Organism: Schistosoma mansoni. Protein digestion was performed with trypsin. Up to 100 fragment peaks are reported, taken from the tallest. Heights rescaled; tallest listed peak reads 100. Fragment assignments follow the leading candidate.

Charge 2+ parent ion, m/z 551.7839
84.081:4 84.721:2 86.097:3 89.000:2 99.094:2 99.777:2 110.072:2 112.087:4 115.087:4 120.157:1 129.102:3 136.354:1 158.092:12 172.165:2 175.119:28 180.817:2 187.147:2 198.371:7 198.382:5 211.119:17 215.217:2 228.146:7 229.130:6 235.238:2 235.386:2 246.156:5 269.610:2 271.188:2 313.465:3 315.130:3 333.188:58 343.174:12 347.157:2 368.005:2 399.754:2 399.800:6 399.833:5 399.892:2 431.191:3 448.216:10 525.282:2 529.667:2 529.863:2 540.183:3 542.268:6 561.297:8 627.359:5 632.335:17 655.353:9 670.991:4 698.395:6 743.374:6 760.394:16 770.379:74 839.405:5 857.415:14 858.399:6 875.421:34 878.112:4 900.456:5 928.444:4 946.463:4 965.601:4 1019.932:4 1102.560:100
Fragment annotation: y1 +R 175.119, y2 +A 246.156, y3 +S 333.188, y4 +D 448.216, y5 +I 561.297, y6 +A 632.335, y7 +Q 760.394, y8 +D 875.421, b2 +AR 228.146, b3 +D 343.174, b5 +QA 542.268, b6 +I 655.353, b7 +D 770.379, b8 +S 857.415, b9 +A 928.444, y1-NH3 158.092, y2-NH3 229.130, y4-NH3 431.191, y7-NH3 743.374, y8-NH3 858.399, b2-NH3 211.119, b8-H2O 839.405, a6 627.359, a9 900.456, p 1102.560, int(DQA) 315.130, Imm-L/I 86.097, Imm-R-NH3 112.087
Shortlist:
1. ARDQAIDSAR (high, 99%)
Mods: none
Molecular formula: C43H75N17O17
Matched intensity: 82%
Cleavages seen: 8 of 9
Neutral mass: 1101.553 Da